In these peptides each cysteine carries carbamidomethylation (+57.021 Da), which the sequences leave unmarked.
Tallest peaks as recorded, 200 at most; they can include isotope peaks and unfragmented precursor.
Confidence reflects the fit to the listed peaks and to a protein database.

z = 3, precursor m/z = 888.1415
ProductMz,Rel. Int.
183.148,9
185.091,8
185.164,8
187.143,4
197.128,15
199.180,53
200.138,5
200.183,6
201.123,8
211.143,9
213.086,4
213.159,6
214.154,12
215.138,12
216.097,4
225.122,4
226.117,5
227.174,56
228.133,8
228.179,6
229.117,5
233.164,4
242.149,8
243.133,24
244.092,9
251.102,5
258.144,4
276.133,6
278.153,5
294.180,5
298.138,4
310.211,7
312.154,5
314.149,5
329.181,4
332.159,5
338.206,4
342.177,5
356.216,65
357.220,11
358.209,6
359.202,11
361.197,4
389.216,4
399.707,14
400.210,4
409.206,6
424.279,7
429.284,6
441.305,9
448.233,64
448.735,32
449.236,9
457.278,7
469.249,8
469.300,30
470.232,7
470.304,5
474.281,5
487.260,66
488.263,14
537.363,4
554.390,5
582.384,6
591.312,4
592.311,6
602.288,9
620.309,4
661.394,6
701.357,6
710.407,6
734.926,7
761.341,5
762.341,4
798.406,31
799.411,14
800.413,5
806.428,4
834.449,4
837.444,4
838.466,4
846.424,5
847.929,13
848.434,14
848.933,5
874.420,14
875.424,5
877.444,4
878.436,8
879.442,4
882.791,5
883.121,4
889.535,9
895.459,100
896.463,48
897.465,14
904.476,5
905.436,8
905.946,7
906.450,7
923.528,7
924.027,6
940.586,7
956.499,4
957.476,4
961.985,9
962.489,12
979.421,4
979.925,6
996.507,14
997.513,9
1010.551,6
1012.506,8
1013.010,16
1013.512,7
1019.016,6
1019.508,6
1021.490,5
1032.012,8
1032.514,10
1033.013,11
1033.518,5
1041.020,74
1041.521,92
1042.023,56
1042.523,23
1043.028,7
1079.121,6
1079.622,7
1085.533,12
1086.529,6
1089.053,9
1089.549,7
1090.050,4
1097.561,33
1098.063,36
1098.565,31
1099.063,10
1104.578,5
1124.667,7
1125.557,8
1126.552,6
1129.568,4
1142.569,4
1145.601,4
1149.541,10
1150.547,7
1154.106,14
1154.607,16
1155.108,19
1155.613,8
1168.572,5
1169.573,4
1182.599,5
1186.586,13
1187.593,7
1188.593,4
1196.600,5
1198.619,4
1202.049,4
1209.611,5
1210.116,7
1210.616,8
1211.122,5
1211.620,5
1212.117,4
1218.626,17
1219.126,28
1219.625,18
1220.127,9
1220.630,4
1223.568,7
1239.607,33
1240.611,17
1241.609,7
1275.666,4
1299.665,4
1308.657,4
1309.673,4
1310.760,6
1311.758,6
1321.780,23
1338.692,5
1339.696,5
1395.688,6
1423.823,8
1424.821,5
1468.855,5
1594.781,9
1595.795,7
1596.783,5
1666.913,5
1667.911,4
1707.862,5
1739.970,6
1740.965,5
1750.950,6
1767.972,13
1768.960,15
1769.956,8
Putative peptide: LLELLGTLDRWINETPPVDQPSR - 99%
Explained intensity: 73% | Protein: Serine/threonine-protein phosphatase 2A activator (PTPA, A0A671VC13) | Taxon: Sparus aurata | Residues whose order the peaks leave open: W11-I12, P21-R23
Identified fragments: 359.202: y3, 487.260: y4, 602.288: y5, 701.357: y6, 798.406: y7, 399.707: y7^2+, 895.459: y8, 448.233: y8^2+, 996.507: y9, 1125.557: y10, 847.929: y14^2+, 905.436: y15^2+, 961.985: y16^2+, 1012.506: y17^2+, 1041.020: y18^2+, 1097.561: y19^2+, 1154.106: y20^2+, 1218.626: y21^2+, 227.174: b2, 356.216: b3, 469.300: b4, 582.384: b5, 1124.667: b10, 1423.823: b12, 1666.913: b14, 1767.972: b15, 342.177: y3-NH3, 469.249: y4-H2O, 470.232: y4-NH3, 877.444: y8-H2O, 878.436: y8-NH3, 1032.012: y18-H2O^2+, 1089.053: y19-NH3^2+, 1145.601: y20-NH3^2+, 1209.611: y21-H2O^2+, 338.206: b3-H2O, 199.180: a2, 441.305: a4, 554.390: a5, 1739.970: a15, 185.091: internal PS, 187.143: internal TL-CO, 197.128: internal PV, 200.138: internal IN-CO, 201.123: internal LD-CO, 215.138: internal TL, 216.097: internal NE-CO, 225.122: internal LE-H2O, 226.117: internal QP, 228.133: internal IN, 229.117: internal LD, 243.133: internal LE, 244.092: internal NE, 294.180: internal PPV, 312.154: internal PVD, 409.206: internal PPVD, 200.183: a2 M+1, 228.179: b2 M+1, 357.220: b3 M+1, 400.210: y7^2+ M+1, 448.735: y8^2+ M+1, 449.236: y8^2+ M+2, 470.304: b4 M+1, 488.263: y4 M+1, 799.411: y7 M+1, 800.413: y7 M+2, 848.434: y14^2+ M+1, 848.933: y14^2+ M+2, 879.442: y8-NH3 M+1, 896.463: y8 M+1, 897.465: y8 M+2, 905.946: y15^2+ M+1, 906.450: y15^2+ M+2, 962.489: y16^2+ M+1, 997.513: y9 M+1, 1013.010: y17^2+ M+1, 1013.512: y17^2+ M+2, 1032.514: y18-H2O^2+ M+1, 1033.013: y18-H2O^2+ M+2, 1033.518: y18-H2O^2+ M+3, 1041.521: y18^2+ M+1, 1042.023: y18^2+ M+2, 1042.523: y18^2+ M+3, 1089.549: y19-NH3^2+ M+1, 1090.050: y19-NH3^2+ M+2, 1098.063: y19^2+ M+1, 1098.565: y19^2+ M+2, 1099.063: y19^2+ M+3, 1126.552: y10 M+1, 1154.607: y20^2+ M+1, 1155.108: y20^2+ M+2, 1155.613: y20^2+ M+3, 1210.116: y21-H2O^2+ M+1, 1210.616: y21-H2O^2+ M+2, 1211.122: y21-H2O^2+ M+3, 1219.126: y21^2+ M+1, 1219.625: y21^2+ M+2, 1220.127: y21^2+ M+3, 1424.821: b12 M+1, 1667.911: b14 M+1, 1740.965: a15 M+1, 1768.960: b15 M+1, 1769.956: b15 M+2

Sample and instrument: Derived from Sparus aurata. The sample: material: skin mucus; treatment: hypoxia. Digestion of the proteins employed trypsin. Acquisition instrument: Q Exactive.